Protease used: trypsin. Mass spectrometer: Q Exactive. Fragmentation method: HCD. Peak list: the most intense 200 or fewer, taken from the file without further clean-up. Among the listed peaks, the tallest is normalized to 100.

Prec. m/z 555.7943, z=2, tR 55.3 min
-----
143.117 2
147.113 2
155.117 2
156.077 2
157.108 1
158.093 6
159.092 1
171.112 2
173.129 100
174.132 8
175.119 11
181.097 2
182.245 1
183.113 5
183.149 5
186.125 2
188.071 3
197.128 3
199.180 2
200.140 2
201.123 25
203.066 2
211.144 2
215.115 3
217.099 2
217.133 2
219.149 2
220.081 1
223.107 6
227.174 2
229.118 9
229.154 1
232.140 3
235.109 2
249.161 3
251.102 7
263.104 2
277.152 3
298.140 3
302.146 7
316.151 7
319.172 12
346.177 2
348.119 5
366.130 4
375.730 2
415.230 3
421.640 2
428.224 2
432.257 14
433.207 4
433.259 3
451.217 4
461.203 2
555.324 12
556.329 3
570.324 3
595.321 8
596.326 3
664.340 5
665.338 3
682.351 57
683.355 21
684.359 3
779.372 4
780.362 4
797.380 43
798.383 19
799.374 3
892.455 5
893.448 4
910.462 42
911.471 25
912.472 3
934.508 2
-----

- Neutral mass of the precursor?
  The value is 1109.574 Da, the product of (m/z − 1.00728) and 2.

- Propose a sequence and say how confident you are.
  SILDSYLSGR
Match confidence: near certain, 99%

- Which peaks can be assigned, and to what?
  157.108 (y1-H2O) | 158.093 (y1-NH3) | 173.129 (a2) | 174.132 (a2 isotope) | 175.119 (y1) | 183.113 (b2-H2O) | 199.180 (internal-IL-CO) | 201.123 (b2) | 203.066 (internal-DS) | 215.115 (y2-NH3) | 223.107 (internal-SY-CO) | 227.174 (internal-IL) | 229.118 (internal-LD) | 232.140 (y2) | 249.161 (internal-YL-CO) | 251.102 (internal-SY) | 277.152 (internal-YL) | 298.140 (internal-LDS-H2O) | 302.146 (y3-NH3) | 316.151 (internal-LDS) | 319.172 (y3) | 348.119 (internal-DSY-H2O) | 366.130 (internal-DSY) | 415.230 (y4-NH3) | 432.257 (y4) | 433.259 (y4 isotope) | 451.217 (internal-SYLS) | 595.321 (y5) | 596.326 (y5 isotope) | 664.340 (y6-H2O) | 665.338 (y6-H2O isotope) | 682.351 (y6) | 683.355 (y6 isotope) | 684.359 (y6 2nd isotope) | 779.372 (y7-H2O) | 797.380 (y7) | 798.383 (y7 isotope) | 892.455 (y8-H2O) | 910.462 (y8) | 911.471 (y8 isotope) | 912.472 (y8 2nd isotope)

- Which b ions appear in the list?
  b2.

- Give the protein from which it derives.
  Formate dehydrogenase (MMYC01_209137, A0A175VRK1), residues 397 to 406.